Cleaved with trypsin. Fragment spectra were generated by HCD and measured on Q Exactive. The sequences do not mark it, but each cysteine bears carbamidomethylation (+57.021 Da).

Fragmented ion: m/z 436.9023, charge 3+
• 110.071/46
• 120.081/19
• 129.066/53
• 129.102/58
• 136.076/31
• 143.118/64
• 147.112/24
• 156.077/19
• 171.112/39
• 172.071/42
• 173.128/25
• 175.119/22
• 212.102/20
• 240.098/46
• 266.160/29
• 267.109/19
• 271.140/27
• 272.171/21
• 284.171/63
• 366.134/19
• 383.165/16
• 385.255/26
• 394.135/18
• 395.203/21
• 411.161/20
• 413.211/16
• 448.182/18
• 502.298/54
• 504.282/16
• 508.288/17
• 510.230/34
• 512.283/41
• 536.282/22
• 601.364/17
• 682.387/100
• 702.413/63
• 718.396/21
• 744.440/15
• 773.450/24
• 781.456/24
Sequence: EQGNVVGIVEHK
P(correct): 0.99
Next best: none found
Modifications: none
Calculated monoisotopic mass: 1307.6834 Da
Explained intensity: 43%
Cleavages seen: 6 of 11
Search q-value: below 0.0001
Peak annotations: 147.112 [y1], 284.171 [y2], 413.211 [y3], 512.283 [y4], 682.387 [y6], 781.456 [y7], 129.102 [y1-H2O], 266.160 [y2-H2O], 395.203 [y3-H2O], 240.098 [b2-H2O], 411.161 [b4-H2O], 510.230 [b5-H2O], 271.140 [GNV internal], 110.071 [immonium H]